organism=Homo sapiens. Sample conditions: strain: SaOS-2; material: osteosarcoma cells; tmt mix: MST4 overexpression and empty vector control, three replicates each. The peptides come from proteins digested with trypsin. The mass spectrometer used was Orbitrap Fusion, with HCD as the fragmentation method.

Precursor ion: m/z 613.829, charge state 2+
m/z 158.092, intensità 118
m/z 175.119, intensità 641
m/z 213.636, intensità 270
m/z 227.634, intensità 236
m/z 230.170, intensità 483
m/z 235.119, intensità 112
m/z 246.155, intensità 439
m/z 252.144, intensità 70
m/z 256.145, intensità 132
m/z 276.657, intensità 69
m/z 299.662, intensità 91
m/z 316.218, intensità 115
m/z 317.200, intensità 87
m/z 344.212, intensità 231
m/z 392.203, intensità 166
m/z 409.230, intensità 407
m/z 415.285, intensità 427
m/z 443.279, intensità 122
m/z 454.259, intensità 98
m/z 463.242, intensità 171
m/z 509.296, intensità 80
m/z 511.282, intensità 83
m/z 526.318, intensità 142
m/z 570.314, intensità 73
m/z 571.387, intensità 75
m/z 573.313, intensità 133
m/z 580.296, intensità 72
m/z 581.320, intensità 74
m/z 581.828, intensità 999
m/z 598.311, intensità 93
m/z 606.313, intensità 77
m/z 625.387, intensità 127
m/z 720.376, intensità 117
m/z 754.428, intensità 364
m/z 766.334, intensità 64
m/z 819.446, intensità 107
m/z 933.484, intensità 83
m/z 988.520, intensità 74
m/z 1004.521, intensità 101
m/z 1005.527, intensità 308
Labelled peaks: {"y(1)-NH3+": 158.092, "y(1)+": 175.119, "cleaved tag": 230.170, "a(1)+": 316.218, "b(1)+": 344.212, "y(3)-NH3+": 392.203, "y(3)+": 409.230, "a(2)+": 415.285, "b(2)+": 443.279, "b(3)-CH4SO+": 526.318, "precursor-CH4SO++": 581.828, "b(4)-CH4SO+": 625.387, "y(6)-CH4SO+": 720.376, "b(5)-CH4SO+": 754.428, "y(7)-CH4SO+": 819.446}
Putative peptide: (tmt)-NVM(ox)VEPHR
How sure: high, 95%
Modified residues: a TMT 6/10/11-plex tag on the N-terminus and oxidation on M3
Formula: C49[13C]4H88N15[15N]O15S
Share of listed intensity explained: 59%
Bonds covered: 4 of 7
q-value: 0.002
Protein: rRNA 2'-O-methyltransferase fibrillarin (FBL, P22087)
Location: 85-92
Taxon: Homo sapiens
Order not fixed by the main ion series: M3-E5, P6-H7